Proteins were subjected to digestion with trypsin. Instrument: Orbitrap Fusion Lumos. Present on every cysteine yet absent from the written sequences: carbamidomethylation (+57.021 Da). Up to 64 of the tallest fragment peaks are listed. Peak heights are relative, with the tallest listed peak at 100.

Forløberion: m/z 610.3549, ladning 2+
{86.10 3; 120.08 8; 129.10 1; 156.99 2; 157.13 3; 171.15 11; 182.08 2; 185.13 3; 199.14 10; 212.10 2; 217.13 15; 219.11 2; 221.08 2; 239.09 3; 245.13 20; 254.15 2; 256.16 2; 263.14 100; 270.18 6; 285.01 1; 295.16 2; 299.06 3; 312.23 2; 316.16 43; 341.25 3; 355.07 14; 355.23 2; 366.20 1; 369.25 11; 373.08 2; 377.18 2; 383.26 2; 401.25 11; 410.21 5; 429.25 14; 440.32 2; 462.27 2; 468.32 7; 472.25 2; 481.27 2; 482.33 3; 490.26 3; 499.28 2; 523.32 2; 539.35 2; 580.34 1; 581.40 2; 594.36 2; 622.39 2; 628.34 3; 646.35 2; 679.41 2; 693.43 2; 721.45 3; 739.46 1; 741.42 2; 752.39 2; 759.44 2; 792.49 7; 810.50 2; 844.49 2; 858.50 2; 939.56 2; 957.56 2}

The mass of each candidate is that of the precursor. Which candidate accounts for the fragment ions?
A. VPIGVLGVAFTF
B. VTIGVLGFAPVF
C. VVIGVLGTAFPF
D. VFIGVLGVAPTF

C.

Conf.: secure
Peaks accounted for: 86.10 [imm. L/I] | 120.08 [imm. F] | 171.15 [a2+] | 199.14 [b2+] | 219.11 [internal-AF] | 245.13 [y2-H2O+] | 263.14 [y2+] | 270.18 [internal-VIG] | 312.23 [b3+] | 316.16 [internal-AFP] | 341.25 [a4+] | 369.25 [b4+] | 377.18 [internal-GTAF] | 383.26 [internal-IGVL] | 410.21 [y3+] | 440.32 [a5+] | 468.32 [b5+] | 581.40 [b6+] | 721.45 [b8-H2O+] | 752.39 [y7+] | 792.49 [b9-H2O+] | 810.50 [b9+] | 939.56 [b10-H2O+]